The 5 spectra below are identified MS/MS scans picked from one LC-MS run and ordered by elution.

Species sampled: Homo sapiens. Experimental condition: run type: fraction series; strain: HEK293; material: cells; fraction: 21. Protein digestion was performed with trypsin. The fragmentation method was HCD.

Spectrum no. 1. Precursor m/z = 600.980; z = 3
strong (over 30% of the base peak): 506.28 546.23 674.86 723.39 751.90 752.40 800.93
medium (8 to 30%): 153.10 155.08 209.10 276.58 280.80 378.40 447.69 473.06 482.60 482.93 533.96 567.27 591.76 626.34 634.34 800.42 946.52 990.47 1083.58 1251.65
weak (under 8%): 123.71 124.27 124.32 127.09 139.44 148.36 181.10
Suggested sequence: [Carbamyl]-GTPGPPPAHGAALQPHPR
Confidence: very high, 99%
Species: Homo sapiens | Order taken from the database: G1-T2, P7-A8, G10-L13, P15-R18
Matched peaks:
127.09	int PG-CO
155.08	int PG
209.10	int AH
506.28	y4
533.96	y16^3+
626.34	y12^2+
634.34	y5
674.86	y13^2+
723.39	y14^2+
751.90	y15^2+
800.42	y16^2+
946.52	y9
1083.58	y10

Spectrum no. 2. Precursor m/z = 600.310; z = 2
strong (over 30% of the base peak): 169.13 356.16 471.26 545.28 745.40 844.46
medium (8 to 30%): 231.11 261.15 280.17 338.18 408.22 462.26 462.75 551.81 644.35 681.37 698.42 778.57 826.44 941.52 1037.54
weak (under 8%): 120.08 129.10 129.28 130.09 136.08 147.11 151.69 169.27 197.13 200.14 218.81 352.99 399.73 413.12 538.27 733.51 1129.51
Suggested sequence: [Gln->pyro-Glu]-QFPVTVHFNK
Confidence: high, 90%
Species: Homo sapiens | Order taken from the database: Q1-F2
Matched peaks:
120.08	Imm-F
129.10	y1-H2O
130.09	y1-NH3
147.11	y1
169.13	int PV-CO
197.13	int PV
231.11	a2
261.15	y2
338.18	int TVH
356.16	b3
408.22	y3
462.26	y8-H2O^2+
462.75	y8-NH3^2+
471.26	y8^2+
538.27	b5-H2O
545.28	y4
644.35	y5
681.37	int PVTVHF
745.40	y6
844.46	y7
941.52	y8

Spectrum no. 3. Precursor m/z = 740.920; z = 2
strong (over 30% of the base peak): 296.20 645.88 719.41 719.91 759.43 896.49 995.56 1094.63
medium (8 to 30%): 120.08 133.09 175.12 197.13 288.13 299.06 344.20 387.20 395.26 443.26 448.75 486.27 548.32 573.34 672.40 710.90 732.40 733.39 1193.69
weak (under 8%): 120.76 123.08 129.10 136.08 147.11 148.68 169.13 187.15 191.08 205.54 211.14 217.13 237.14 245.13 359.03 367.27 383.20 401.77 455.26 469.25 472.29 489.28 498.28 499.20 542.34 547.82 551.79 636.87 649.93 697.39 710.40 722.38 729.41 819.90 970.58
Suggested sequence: [Carbamyl]-FPVVVHSVTPSLR
Confidence: very high, 99%
Species: Homo sapiens | Order taken from the database: P10-L12
Matched peaks:
120.08	Imm-F
169.13	int PV-CO
175.12	y1
191.08	b1
197.13	int PV
237.14	int VH
288.13	b2
296.20	int PVV
387.20	b3
395.26	int PVVV
448.75	y8^2+
455.26	y4-NH3
472.29	y4
486.27	b4
489.28	y9-H2O^2+
498.28	y9^2+
547.82	y10^2+
573.34	y5
636.87	y12-H2O^2+
645.88	y12^2+
672.40	y6
732.40	precursor-NH3^2+
759.43	y7
896.49	y8
995.56	y9
1094.63	y10
1193.69	y11

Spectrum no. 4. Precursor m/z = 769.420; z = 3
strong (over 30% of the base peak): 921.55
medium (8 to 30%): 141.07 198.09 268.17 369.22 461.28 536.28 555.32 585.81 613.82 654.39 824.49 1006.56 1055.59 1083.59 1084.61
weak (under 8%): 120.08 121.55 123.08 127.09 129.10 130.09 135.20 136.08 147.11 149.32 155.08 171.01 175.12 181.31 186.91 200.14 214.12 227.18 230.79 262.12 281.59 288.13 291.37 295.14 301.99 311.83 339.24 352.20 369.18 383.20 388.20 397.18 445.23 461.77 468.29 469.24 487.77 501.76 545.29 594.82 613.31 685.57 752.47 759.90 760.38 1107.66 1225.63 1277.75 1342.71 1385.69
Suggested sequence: [Carbamyl]-PGPPTTANHLGLSVPGLVSVPPR
Confidence: high, 90%
Species: Homo sapiens | Order taken from the database: P4-L10, G11-L12, S13-V14, G16-L17
Matched peaks:
127.09	int GP-CO
141.07	b1
155.08	int GP
175.12	y1
198.09	b2
268.17	int PGL
295.14	b3
352.20	y3-NH3
369.22	y3
461.28	y9^2+
468.29	y4
555.32	y5
654.39	y6
824.49	y8
921.55	y9
1006.56	y20^2+
1083.59	y22^2+
1107.66	y11
1277.75	y13
1385.69	b14

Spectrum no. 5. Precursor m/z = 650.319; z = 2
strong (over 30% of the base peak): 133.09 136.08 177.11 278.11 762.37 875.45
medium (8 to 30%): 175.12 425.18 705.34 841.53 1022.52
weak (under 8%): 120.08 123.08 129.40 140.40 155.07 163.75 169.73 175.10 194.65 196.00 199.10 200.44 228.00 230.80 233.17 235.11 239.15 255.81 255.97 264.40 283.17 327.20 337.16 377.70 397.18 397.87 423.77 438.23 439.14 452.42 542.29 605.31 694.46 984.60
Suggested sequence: [Carbamyl]-AYFLGYMVHR
Confidence: very high, 99%
Species: Homo sapiens | Order taken from the database: A1-Y2, M7-H9
Matched peaks:
120.08	Imm-F
136.08	Imm-Y
175.12	y1
278.11	b2
397.18	a3
425.18	b3
438.23	y7^2+
542.29	y4
705.34	y5
762.37	y6
875.45	y7
1022.52	y8